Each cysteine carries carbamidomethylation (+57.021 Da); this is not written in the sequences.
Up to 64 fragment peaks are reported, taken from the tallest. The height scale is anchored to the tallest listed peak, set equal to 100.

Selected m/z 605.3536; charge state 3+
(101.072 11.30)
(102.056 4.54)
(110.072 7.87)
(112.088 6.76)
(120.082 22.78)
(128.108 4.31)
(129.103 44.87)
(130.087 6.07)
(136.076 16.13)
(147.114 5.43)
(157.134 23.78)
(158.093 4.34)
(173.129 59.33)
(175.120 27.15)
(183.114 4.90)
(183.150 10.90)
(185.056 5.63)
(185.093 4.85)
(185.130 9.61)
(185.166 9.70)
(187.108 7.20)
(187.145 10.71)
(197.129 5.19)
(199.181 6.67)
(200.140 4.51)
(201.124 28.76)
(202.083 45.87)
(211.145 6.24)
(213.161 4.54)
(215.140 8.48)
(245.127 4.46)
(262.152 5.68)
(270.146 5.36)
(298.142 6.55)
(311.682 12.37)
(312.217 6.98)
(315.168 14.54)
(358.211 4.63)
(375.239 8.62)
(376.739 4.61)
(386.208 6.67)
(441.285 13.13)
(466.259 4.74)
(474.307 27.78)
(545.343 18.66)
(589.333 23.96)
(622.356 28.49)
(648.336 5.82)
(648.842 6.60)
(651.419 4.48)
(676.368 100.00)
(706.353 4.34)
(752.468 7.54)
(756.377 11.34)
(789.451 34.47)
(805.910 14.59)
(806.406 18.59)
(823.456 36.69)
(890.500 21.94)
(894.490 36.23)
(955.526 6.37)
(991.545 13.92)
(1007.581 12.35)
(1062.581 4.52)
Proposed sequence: ALKQPLTATTLSDVLSR - 99%
Mods: none | Chemical formula: C79H140N22O26 | Theoretical neutral mass: 1813.0309 Da | Intensity explained: 38% | Bonds covered: 13 of 16 | Protein match: Protein furry homolog-like (FRYL, O94915) | Protein positions: 1835-1851 | Protein's organism: Homo sapiens | Residues the ladder does not order: A1-L2, K3-Q4, P5-L6
Fragment matches: 101.072 [imm Q], 112.088 [imm R-NH3], 157.134 [a2], 158.093 [y1-NH3], 175.120 [y1], 185.130 [b2], 245.127 [y2-NH3], 262.152 [y2], 358.211 [y3-NH3], 375.239 [y3], 376.739 [b7(2+)], 441.285 [b4], 474.307 [y4], 589.333 [y5], 651.419 [b6], 676.368 [y6], 752.468 [b7], 789.451 [y7], 890.500 [y8], 991.545 [y9], 1062.581 [y10]
Probable co-eluting peptide: SNIAFMGTLVR (2+), giving 202.083 [b2], 315.168 [b3], 386.208 [b4], 545.343 [y5], 823.456 [y7], 894.490 [y8], 1007.581 [y9]

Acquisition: The analysed material came from Homo sapiens. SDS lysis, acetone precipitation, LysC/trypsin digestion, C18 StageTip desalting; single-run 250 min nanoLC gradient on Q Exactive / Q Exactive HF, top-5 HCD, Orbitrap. Sample details: material: cell line; strain: OVCA433. Proteins were subjected to digestion with trypsin. Fragmentation method: HCD.